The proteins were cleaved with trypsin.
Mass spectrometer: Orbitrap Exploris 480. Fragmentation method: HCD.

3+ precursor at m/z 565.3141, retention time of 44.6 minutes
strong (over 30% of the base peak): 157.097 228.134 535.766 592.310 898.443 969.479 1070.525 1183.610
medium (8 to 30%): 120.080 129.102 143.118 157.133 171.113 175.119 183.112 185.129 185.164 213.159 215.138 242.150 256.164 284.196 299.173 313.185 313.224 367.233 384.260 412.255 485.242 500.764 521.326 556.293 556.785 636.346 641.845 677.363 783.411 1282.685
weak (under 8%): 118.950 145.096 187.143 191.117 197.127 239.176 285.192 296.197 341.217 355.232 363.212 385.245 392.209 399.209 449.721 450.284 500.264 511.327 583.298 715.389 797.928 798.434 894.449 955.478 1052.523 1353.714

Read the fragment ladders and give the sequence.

The neutral mass calculated from the precursor m/z 565.3141 and charge 3+ is 1692.920 Da.

Start at 19.018 (water plus a proton) and follow the y series from the C-terminus:
y1 175.119: +156.101 = R
y3 450.284: +275.165 = a mass that would fit F + K
y4 521.326: +71.042 = A
y5 636.346: +115.020 = D
y6 783.411: +147.065 = F
y7 898.443: +115.032 = D
y8 969.479: +71.036 = A
y9 1070.525: +101.046 = T
y10 1183.610: +113.085 = L/I
y11 1282.685: +99.075 = V
y12 1353.714: +71.029 = A
Subtracting the last y ion from MH+: 340.21 = a stretch of undetermined residues

Series: b; read from: N-terminus; start: a proton (1.007):
b(n) 157.097: +156.090 = a mass that would fit R, or G + V
b(n) 228.134: +71.037 = A
b(n) 341.217: +113.083 = L/I
b(n) 412.255: +71.038 = A
b(n) 511.327: +99.072 = V

These singly charged ions give only part of the sequence: (156.090 Da)ALAVLTADFDA(275.165 Da)R. L = Leu or Ile.

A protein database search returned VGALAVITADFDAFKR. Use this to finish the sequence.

- VG: calculated 156.090, observed 156.090
- FK: calculated 275.163, observed 275.165
Calculated mass 1692.920 Da; observed 1692.920 Da.

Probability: 0.99
Identified fragments: y1 175.12, y3 450.28, y4 521.33, y5 636.35, y6 783.41, y6++ 392.21, y7 898.44, y7++ 449.72, y8 969.48, y8++ 485.24, y9 1070.53, y9++ 535.77, y10 1183.61, y10++ 592.31, y11 1282.69, y11++ 641.85, y12 1353.71, y12++ 677.36, y15++ 797.93, b2 157.10, b3 228.13, b4 341.22, b5 412.26, b6 511.33, y9-H2O 1052.52, y10-H2O++ 583.30, a2 129.10, a4 313.22, a5 384.26, int. AV-CO 143.12, int. AL-CO 157.13, int. AV 171.11, int. AL 185.13, int. VI-CO 185.16, int. IT-CO 187.14, int. IT-H2O 197.13, int. VI 213.16, int. IT 215.14, int. GAL 242.15, int. ALA 256.16, int. LAV 284.20, int. GALA 313.19, int. ALAV 355.23, int. AVIT 385.25, imm. F 120.08, y15++ isotope 798.43